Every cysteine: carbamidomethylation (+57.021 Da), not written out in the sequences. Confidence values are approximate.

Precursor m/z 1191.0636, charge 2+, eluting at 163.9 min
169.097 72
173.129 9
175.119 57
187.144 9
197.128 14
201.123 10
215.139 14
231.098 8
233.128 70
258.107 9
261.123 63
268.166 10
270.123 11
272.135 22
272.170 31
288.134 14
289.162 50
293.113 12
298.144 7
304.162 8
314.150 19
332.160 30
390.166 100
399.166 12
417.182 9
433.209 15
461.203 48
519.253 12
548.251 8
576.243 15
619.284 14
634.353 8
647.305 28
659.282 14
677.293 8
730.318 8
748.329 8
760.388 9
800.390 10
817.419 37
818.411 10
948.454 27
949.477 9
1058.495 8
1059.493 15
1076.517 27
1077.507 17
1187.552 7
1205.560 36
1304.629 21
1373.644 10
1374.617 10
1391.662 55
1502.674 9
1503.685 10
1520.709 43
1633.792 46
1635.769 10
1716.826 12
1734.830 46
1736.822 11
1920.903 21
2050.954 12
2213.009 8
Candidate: APYEWTLESVEQMGLGATENR 99%
Calculated monoisotopic mass: 2380.1005 Da
Mass error: +5.1 ppm
Matched intensity: 80%
Cleavages seen: 16 of 20
Organism: Chlamydomonas reinhardtii
Order taken from the database: A1-P2, W5-T6, G16-A17, T18-E19
Peak annotations:
m/z 175.119: y1
m/z 289.162: y2
m/z 519.253: y4
m/z 647.305: y6
m/z 760.388: y7
m/z 817.419: y8
m/z 948.454: y9
m/z 1076.517: y10
m/z 1205.560: y11
m/z 1304.629: y12
m/z 1391.662: y13
m/z 1520.709: y14
m/z 1633.792: y15
m/z 1920.903: y17
m/z 2213.009: y19
m/z 169.097: b2
m/z 332.160: b3
m/z 461.203: b4
m/z 748.329: b6
m/z 272.135: y2-NH3
m/z 800.390: y8-NH3
m/z 1058.495: y10-H2O
m/z 1187.552: y11-H2O
m/z 1373.644: y13-H2O
m/z 1374.617: y13-NH3
m/z 1502.674: y14-H2O
m/z 1503.685: y14-NH3
m/z 314.150: b3-H2O
m/z 730.318: b6-H2O
m/z 304.162: a3
m/z 433.209: a4
m/z 187.144: internal-TL-CO
m/z 197.128: internal-TL-H2O
m/z 215.139: internal-TL
m/z 231.098: internal-TE
m/z 233.128: internal-PY-CO
m/z 258.107: internal-EQ
m/z 261.123: internal-PY
m/z 270.123: internal-WT-H2O
m/z 288.134: internal-WT
m/z 293.113: internal-YE
m/z 390.166: internal-PYE
m/z 576.243: internal-PYEW
m/z 677.293: internal-PYEWT

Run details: Biological source: Chlamydomonas reinhardtii. Conditions of this sample: strain: M32; genotype: wild type; material: isolated cilia. The sample was digested using trypsin. The spectra come from Q Exactive HF, and fragmentation was by HCD.